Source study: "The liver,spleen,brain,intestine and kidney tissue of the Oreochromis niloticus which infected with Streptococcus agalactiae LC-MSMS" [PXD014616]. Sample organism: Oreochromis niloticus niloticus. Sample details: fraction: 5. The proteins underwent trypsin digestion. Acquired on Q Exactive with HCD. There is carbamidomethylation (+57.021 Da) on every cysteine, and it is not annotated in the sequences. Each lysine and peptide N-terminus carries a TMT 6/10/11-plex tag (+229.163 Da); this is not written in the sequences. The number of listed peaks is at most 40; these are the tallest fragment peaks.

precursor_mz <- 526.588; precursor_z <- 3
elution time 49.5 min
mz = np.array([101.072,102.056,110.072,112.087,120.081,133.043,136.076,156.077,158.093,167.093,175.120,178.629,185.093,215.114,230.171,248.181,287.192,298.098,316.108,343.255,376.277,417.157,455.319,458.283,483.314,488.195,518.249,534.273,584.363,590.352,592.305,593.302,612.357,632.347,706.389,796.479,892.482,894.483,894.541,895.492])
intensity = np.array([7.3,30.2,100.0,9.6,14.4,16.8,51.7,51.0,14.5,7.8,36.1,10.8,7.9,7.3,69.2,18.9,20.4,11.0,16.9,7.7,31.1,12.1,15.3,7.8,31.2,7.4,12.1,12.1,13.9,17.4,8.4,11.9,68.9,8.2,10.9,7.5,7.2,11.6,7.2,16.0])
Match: GPVEISDYATCH (near certain, 99%)
Molecular formula: C65[13C]4H105N16[15N]O23S
Theoretical neutral mass: 1576.7394 Da
Share of listed intensity explained: 62%
Cleavages seen: 7 of 11
Peptide ends: one end was not made by the enzyme
Order not shown by the fragments: P2-V3, I5-Y8
Peak identities: 156.077 is y(1) | 316.108 is y(2) | 417.157 is y(3) | 488.195 is y(4) | 287.192 is b(1) | 483.314 is b(3) | 612.357 is b(4) | 298.098 is y(2)-H2O | 455.319 is a(3) | 584.363 is a(4) | 102.056 is immonium E | 110.072 is immonium H | 133.043 is immonium C(cam) | 136.076 is immonium Y | 230.171 is whole tag